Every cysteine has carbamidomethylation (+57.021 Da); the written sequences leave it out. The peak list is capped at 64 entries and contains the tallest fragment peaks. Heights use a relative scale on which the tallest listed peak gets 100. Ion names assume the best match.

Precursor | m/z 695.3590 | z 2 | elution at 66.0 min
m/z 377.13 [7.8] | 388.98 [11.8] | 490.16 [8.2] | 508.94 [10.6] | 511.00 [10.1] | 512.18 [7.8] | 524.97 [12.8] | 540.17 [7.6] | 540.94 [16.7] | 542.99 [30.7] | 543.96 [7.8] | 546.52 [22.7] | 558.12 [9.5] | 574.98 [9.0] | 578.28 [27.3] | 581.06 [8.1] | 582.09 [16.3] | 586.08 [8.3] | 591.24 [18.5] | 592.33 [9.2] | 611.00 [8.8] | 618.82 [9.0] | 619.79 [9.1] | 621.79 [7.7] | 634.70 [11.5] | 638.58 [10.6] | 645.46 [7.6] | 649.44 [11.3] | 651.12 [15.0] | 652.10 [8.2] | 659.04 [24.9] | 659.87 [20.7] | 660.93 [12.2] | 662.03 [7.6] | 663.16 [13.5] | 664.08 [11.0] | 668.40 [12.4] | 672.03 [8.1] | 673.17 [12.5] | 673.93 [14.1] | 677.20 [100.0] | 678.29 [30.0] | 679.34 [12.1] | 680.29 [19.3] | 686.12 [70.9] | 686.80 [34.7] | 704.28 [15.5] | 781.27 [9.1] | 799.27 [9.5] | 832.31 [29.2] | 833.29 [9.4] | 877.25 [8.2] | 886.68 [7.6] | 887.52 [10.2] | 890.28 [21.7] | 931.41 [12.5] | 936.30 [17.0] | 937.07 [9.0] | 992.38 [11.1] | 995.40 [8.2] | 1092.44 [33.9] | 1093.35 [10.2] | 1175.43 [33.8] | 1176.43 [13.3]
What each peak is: 377.13 is y3 +DDK, 490.16 is y4 +L, 591.24 is y5 +T, 704.28 is y6 +L, 832.31 is y7 +Q, 931.41 is y8 +V, 1175.43 is y10 +DE, 558.12 is b5, 799.27 is b7 +QL, 540.17 is b5-H2O, 781.27 is b7-H2O, 995.40 is b9-H2O, 686.12 is prec-H2O++, 592.33 is y5 isotope, 833.29 is y7 isotope, 1176.43 is y10 isotope
Candidates, best first:
#1 TLDEVQLTLDDK (0.99)
Modifications: none; Elemental formula: C59H100N14O24; Theoretical neutral mass: 1388.7035 Da; Bond coverage: 7 of 11; Protein match: Alpha-2-macroglobulin (yfhM, P76578); Residues: 555-566; Residues whose order the peaks leave open: T1-L2, D3-E4, D10-K12

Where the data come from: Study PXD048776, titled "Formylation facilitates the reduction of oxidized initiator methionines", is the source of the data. The sample analysed here came from Escherichia coli. Sample details: method: C18 nanoLC, Orbitrap Fusion Lumos, positive mode, DDA CID. enzyme=trypsin. Tandem mass spectra were obtained by CID. Fragment m/z values are accurate only to about 0.5.